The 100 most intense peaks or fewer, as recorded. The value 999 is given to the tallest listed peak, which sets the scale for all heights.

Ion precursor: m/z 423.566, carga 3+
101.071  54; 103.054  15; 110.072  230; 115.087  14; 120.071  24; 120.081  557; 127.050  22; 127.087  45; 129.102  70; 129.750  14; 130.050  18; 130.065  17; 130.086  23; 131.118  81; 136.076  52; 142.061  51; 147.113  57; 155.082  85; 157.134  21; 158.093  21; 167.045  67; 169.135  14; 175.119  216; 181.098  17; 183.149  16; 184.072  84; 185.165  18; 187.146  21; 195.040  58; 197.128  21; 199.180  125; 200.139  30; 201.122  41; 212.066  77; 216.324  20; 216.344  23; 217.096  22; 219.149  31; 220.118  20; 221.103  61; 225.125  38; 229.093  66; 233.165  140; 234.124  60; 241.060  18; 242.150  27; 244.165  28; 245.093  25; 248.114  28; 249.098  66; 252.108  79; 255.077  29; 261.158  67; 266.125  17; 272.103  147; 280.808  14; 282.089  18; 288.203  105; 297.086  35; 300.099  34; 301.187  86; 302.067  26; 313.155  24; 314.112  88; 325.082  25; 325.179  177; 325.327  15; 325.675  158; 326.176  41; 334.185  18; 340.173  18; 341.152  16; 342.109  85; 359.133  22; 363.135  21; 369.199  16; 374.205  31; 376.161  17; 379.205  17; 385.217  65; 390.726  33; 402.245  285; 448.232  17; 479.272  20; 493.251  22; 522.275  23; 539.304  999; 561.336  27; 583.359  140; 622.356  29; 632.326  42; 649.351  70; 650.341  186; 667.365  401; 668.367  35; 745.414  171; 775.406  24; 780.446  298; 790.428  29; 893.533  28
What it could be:
1. NNFLLQHNIR 0.99
Formula: C56H89N19O15
Calculated monoisotopic mass: 1267.6786 Da
Explained intensity: 58%
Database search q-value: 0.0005
Protein: Signal transducer and activator of transcription 1 (Stat1, P42225)
Organism: Mus musculus
Specificity: one end was not made by the enzyme
Order taken from the database: none
Annotated peaks:
| m/z | ion |
|---|---|
| 539.304 | y4 |
| 120.081 | Imm-F |
| 667.365 | y5 |
| 780.446 | y6 |
| 402.245 | y3 |
| 110.072 | Imm-H |
| 175.119 | y1 |
| 650.341 | y5-NH3 |
| 325.675 | y5-NH3 2+ |
| 233.165 | FL-CO internal |
| 288.203 | y2 |
| 252.108 | HN internal |
| 212.066 | b2-NH3 |
| 261.158 | FL internal |
| 229.093 | b2 |
| 385.217 | y3-NH3 |
| 101.071 | Imm-Q |
| 326.176 | y5-NH3 2+ iso1 |
| 668.367 | y5 iso1 |
| 390.726 | y6 2+ |
| 893.533 | y7 |
| 242.150 | LQ internal |
| 522.275 | y4-NH3 |
| 359.133 | b3-NH3 |
| 493.251 | LQHN internal |
| 158.093 | y1-NH3 |
| 334.185 | y5 2+ |
| 266.125 | QH internal |
| 376.161 | b3 |

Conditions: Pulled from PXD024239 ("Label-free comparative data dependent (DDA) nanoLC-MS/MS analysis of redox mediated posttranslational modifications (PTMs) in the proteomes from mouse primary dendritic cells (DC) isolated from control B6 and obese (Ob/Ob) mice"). Derived from Mus musculus. The sample was digested using trypsin. The mass spectrometer was Q Exactive HF.